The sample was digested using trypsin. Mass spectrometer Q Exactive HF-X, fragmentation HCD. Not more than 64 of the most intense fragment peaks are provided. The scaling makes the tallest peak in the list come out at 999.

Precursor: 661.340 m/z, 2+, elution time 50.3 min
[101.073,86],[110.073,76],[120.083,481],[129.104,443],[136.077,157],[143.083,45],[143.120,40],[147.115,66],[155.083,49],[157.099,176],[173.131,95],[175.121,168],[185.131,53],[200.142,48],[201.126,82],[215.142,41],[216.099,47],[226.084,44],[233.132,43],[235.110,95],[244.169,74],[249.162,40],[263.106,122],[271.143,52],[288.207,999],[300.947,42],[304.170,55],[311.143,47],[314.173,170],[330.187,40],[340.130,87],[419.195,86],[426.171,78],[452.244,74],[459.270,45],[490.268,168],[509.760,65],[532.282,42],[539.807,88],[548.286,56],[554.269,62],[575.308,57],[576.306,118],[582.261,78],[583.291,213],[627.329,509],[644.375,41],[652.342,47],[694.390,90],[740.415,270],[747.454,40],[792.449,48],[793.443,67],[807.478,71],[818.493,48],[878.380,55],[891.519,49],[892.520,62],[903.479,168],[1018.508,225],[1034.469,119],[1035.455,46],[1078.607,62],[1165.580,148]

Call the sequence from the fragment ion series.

The precursor m/z of 661.340 at charge 2+ translates to a neutral mass of 1320.665 Da.

y ions in order from the C-terminus, measured from water plus a proton (19.018):
y1 175.121: +156.103 = R
y2 288.207: +113.086 = L/I
y4 490.268: +202.061 = a gap that fits A + M, or C + V, or D + S (order open)
y5 627.329: +137.061 = H
y6 740.415: +113.086 = L/I
y7 903.479: +163.064 = Y
y8 1018.508: +115.029 = D
y9 1165.580: +147.072 = F
From the final y ion to the full peptide (MH+): 156.09 = a gap that fits R, or G + V (order open)

b fragments, read from the N-terminus, starting with one proton (1.007):
b ion 157.099: +156.092 = a gap that fits R, or G + V (order open)
b ion 304.170: +147.071 = F
b ion 419.195: +115.025 = D
b ion 582.261: +163.066 = Y
b ion 1034.469: +452.208 = an unresolved gap
From the last b ion up to MH+ less water: 269.19 = a gap that fits L/I + R (order open)

Result: <156.092>FDYLH<202.061>LR, incomplete where a mass is shown. L = Leu or Ile.

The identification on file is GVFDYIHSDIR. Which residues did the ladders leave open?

Gap 156.092 -> GV (156.090)
Gap 202.061 -> SD (202.059)
The peptide's calculated mass is 1320.646 Da.

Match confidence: 0.99
Ion assignments:
175.121	y1
288.207	y2
490.268	y4
627.329	y5
740.415	y6
903.479	y7
452.244	y7²⁺
1018.508	y8
509.760	y8²⁺
1165.580	y9
583.291	y9²⁺
157.099	b2
304.170	b3
419.195	b4
582.261	b5
1034.469	b9
129.104	a2
554.269	a5
235.110	int FD-CO
263.106	int FD
340.130	int HSD
426.171	int FDY
110.073	immonium H
120.083	immonium F
136.077	immonium Y